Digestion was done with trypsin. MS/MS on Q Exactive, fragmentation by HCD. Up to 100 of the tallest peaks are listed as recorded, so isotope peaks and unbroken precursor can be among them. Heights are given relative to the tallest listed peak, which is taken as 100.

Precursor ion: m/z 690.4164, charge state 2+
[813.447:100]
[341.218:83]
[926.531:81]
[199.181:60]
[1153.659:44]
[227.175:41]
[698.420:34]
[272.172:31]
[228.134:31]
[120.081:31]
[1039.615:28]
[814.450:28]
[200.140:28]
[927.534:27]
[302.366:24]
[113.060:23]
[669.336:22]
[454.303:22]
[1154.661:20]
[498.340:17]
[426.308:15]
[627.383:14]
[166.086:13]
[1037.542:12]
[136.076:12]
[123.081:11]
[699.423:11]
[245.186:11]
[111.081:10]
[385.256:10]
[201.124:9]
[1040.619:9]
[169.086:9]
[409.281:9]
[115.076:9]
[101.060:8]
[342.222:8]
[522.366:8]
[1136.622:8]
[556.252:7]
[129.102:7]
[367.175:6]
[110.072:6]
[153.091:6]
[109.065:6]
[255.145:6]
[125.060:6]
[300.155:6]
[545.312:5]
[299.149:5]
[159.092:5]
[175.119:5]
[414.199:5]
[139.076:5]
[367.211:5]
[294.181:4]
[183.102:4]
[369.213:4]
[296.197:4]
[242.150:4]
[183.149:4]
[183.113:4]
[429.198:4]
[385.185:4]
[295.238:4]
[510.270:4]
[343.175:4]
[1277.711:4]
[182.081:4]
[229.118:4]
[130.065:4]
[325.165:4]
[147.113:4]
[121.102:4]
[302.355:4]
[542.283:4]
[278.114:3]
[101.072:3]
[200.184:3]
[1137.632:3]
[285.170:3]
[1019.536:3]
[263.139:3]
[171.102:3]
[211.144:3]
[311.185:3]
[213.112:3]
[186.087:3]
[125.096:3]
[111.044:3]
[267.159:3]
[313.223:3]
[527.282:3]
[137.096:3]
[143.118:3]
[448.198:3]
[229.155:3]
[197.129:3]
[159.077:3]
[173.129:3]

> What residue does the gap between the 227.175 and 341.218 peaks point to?
Difference 114.043, in line with asparagine (N) (residue mass 114.043).

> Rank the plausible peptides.
LLNLIDAELLPR
Confidence: 0.99

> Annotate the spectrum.
813.447,y7
341.218,b3
926.531,y8
199.181,a2
1153.659,y10
227.175,b2
698.420,y6
272.172,y2
228.134,internal LN
1039.615,y9
814.450,y7 isotope
200.140,internal LN-CO
927.534,y8 isotope
454.303,b4
1154.661,y10 isotope
498.340,y4
426.308,a4
627.383,y5
699.423,y6 isotope
385.256,y3
201.124,internal ID-CO
1040.619,y9 isotope
342.222,b3 isotope
1136.622,y10-NH3
255.145,y2-NH3
300.155,internal IDA
175.119,y1
183.149,internal LP-CO
429.198,internal IDAE
229.118,internal ID
200.184,a2 isotope
1137.632,y10-NH3 isotope
211.144,internal LP
313.223,a3

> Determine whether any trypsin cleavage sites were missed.
Count: 0.

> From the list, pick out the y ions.
y1, y2, y3, y4, y5, y6, y7, y8, y9 and y10.

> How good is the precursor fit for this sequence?
Theoretical m/z = 690.4165, thus error = -0.1 ppm.